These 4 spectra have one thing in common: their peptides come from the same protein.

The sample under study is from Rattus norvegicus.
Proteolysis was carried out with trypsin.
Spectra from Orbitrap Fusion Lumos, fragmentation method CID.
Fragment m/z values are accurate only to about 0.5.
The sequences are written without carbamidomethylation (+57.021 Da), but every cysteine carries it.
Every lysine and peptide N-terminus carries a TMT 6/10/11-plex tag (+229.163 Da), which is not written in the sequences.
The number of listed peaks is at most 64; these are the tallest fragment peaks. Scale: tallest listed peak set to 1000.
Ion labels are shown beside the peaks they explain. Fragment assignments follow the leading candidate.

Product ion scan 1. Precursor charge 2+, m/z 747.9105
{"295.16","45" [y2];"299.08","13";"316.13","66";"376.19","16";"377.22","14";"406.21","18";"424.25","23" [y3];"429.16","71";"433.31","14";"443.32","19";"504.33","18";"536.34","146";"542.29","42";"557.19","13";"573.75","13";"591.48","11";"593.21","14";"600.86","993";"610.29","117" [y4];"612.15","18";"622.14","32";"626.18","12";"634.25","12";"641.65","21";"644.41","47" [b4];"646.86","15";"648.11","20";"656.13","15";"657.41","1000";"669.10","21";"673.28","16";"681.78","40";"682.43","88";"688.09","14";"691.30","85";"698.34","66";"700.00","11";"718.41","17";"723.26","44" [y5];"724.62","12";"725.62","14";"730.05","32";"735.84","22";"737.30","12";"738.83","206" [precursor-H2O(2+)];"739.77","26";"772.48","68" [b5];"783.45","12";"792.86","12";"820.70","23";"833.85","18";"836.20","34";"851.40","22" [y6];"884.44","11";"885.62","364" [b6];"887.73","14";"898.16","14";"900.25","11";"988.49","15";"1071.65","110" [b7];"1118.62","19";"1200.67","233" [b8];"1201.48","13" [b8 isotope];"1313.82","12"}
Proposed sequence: FGPIQIWELY [confident]

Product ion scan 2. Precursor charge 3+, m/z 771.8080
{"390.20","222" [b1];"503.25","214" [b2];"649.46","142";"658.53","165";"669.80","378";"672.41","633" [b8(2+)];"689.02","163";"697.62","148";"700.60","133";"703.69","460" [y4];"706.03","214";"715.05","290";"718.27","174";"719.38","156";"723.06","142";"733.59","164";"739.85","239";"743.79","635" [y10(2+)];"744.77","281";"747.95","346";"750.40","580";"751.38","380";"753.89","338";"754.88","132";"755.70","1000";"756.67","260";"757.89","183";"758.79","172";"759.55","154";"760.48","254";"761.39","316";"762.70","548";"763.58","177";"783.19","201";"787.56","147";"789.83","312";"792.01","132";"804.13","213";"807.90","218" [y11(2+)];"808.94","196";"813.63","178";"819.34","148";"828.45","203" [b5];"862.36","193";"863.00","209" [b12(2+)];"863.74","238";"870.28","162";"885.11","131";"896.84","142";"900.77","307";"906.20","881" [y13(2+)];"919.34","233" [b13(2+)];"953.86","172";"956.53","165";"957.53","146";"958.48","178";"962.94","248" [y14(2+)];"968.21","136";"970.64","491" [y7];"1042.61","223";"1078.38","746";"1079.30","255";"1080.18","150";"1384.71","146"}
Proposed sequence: CIPVETGKPGLLLTK [confident]

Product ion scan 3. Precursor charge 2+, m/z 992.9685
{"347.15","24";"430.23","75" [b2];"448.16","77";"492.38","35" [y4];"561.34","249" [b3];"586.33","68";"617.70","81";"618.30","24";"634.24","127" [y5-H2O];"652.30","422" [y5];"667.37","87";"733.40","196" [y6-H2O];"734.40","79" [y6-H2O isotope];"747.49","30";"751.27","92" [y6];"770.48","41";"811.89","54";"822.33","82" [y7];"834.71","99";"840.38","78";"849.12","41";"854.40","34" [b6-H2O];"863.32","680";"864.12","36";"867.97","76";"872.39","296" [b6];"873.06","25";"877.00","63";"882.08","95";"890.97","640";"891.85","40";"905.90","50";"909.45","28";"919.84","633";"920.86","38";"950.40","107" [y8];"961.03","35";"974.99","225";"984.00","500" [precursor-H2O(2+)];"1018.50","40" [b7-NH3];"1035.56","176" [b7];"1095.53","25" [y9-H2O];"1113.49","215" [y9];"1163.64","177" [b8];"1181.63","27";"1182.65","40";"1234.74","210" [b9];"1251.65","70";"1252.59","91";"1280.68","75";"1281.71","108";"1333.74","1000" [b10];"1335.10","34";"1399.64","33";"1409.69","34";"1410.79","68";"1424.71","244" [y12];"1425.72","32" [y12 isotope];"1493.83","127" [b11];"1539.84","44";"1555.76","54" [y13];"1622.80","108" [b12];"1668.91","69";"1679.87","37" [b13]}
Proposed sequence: SLMPDVYQAVCEGTW [confident]

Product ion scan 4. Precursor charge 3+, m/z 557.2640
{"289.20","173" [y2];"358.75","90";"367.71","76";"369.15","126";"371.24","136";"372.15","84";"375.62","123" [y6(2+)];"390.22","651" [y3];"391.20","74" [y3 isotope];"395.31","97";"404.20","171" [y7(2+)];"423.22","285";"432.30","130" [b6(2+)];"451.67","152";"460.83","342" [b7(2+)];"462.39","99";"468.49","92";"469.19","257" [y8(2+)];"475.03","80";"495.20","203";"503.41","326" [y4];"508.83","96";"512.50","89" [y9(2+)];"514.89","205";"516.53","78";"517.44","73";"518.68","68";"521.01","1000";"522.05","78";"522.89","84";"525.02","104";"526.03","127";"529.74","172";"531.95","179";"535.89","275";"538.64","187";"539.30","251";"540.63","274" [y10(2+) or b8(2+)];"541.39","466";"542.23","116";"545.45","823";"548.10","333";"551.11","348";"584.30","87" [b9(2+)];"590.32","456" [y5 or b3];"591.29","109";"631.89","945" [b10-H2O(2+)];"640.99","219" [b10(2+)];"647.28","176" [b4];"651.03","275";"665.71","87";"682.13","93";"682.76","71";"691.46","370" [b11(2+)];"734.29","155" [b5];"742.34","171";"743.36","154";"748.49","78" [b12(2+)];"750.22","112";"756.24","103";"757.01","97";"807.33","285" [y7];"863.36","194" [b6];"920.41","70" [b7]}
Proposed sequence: VCTGSEGCSITNR [confident]

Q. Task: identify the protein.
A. Long-chain fatty acid transport protein 5 (Slc27a5, Q9ES38).

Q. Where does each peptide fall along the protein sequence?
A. VCTGSEGCSITNR (134-146), FGPIQIWELY (423-432), CIPVETGKPGLLLTK (484-498), SLMPDVYQAVCEGTW (674-688).

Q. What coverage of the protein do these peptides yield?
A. Residues covered: 53; residues in the protein: 690; coverage: 8%.